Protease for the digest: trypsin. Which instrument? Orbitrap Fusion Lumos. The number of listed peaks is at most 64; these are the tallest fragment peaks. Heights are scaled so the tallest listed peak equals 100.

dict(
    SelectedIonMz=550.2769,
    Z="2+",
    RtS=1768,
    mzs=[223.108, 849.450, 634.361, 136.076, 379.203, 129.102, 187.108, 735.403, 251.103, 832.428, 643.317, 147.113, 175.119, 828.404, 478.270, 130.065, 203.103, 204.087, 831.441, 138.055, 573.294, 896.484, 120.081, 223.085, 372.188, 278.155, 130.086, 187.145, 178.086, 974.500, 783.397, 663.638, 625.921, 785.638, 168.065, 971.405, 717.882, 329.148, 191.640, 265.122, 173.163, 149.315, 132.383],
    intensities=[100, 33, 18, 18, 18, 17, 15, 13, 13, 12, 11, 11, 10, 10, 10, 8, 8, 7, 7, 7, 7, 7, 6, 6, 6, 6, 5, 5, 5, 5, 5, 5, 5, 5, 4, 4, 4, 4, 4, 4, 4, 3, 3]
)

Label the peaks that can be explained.
147.11 -> y1, 278.16 -> y2, 379.20 -> y3, 478.27 -> y4, 634.36 -> y6, 735.40 -> y7, 849.45 -> y8, 251.10 -> b2, 129.10 -> y1-H2O, 130.09 -> y1-NH3, 831.44 -> y8-H2O, 832.43 -> y8-NH3, 223.11 -> a2, 372.19 -> internal NTGV, 136.08 -> Y immonium

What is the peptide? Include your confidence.
SYNTGVVTMK (0.99)

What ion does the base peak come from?
m/z 223.108, ion a2, the first 2 residues (SY), charge 1+, minus CO.

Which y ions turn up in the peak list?
y1, y2, y3, y4, y6, y7 and y8.

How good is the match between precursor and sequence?
The error is +1.2 ppm relative to the theoretical m/z of 550.2762.

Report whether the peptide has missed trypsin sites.
No, none.